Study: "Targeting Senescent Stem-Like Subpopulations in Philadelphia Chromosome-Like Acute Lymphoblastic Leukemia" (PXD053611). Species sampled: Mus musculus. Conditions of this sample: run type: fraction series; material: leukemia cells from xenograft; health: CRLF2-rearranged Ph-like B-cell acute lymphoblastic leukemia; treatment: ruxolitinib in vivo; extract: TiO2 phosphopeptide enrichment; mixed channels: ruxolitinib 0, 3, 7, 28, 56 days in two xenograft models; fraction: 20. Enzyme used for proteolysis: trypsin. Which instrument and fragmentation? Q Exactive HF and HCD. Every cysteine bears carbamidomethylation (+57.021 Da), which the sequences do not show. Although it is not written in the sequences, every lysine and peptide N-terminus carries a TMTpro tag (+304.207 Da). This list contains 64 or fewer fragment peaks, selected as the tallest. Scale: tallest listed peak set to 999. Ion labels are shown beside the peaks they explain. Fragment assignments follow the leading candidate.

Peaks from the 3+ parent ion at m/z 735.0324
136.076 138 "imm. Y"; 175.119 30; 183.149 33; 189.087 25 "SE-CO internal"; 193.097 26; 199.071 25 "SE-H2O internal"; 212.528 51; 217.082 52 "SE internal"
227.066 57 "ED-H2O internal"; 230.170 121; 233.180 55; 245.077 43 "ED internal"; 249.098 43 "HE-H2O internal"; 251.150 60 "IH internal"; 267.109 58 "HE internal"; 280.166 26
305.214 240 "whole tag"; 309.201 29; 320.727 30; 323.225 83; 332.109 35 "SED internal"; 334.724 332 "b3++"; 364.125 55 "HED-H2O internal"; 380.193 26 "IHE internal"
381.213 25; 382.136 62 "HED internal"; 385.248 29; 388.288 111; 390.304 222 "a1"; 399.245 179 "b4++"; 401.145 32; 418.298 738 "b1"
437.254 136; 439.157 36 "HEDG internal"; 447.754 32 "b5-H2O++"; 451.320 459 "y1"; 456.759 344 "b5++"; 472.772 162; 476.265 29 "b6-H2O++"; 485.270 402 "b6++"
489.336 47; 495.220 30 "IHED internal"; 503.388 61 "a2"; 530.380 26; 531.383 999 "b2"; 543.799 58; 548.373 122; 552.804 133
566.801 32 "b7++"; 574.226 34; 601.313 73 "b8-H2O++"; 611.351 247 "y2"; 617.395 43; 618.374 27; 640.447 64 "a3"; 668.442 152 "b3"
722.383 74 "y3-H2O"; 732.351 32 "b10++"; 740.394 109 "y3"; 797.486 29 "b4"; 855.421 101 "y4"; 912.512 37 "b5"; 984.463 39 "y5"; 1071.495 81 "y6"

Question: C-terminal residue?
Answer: Residue: lysine (K).

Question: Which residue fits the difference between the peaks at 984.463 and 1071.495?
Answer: The gap amounts to 87.032; the matching residue is serine (S) at residue mass 87.032.

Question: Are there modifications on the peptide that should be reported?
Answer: No modification to report.

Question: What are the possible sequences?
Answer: IIHEDGYSEDECK [99%]

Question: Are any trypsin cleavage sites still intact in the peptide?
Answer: Zero.

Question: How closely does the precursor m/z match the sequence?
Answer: Against the calculated m/z of 735.0326, the error is -0.3 ppm.

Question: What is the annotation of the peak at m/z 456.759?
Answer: m/z 456.759 is assigned as b5++, that is, the first 5 residues (IIHED), charge 2+.

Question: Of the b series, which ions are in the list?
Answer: b1, b2, b3, b4, b5, b6, b7 and b10.